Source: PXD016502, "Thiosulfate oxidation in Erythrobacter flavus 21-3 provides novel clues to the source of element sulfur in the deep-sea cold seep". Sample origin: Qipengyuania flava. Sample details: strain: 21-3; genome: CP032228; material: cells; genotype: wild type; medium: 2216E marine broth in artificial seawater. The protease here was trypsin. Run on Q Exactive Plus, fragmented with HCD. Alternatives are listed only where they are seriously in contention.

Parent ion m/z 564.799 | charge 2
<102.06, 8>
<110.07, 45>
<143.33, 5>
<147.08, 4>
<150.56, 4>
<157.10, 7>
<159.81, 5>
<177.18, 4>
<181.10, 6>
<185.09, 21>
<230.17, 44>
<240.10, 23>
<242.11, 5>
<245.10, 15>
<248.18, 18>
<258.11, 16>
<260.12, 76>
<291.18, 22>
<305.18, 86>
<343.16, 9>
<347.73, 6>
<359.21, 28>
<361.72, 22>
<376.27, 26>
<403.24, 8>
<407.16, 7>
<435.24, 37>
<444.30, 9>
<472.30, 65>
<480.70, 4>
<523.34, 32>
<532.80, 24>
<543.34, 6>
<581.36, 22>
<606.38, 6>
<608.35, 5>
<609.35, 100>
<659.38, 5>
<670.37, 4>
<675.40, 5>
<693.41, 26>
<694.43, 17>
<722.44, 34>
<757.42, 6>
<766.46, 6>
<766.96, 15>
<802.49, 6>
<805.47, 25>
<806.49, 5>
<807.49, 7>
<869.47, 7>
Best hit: (tmt)-EIHIM(ox)PSG
Chance of being right: 99%
Modifications: a TMT 6/10/11-plex tag on the N-terminus and oxidation on M5
Molecular formula: C46[13C]4H82N11[15N]O15S
Monoisotopic mass: 1127.5848 Da
Backbone bonds with an ion: 5 of 7
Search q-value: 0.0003
Matched peaks: 102.06 [imm E]; 110.07 [imm H]; 157.10 [PS-CO internal]; 185.09 [PS internal]; 230.17 [intact tag]; 242.11 [y3-H2O]; 245.10 [M(ox)P internal]; 260.12 [y3]; 343.16 [y4-CH4SO]; 359.21 [b1]; 361.72 [b4^2+]; 407.16 [y4]; 435.24 [b5^2+]; 444.30 [a2]; 472.30 [b2]; 532.80 [parent-CH4SO^2+]; 581.36 [a3]; 609.35 [b3]; 722.44 [b4]; 805.47 [b5-CH4SO]; 869.47 [b5]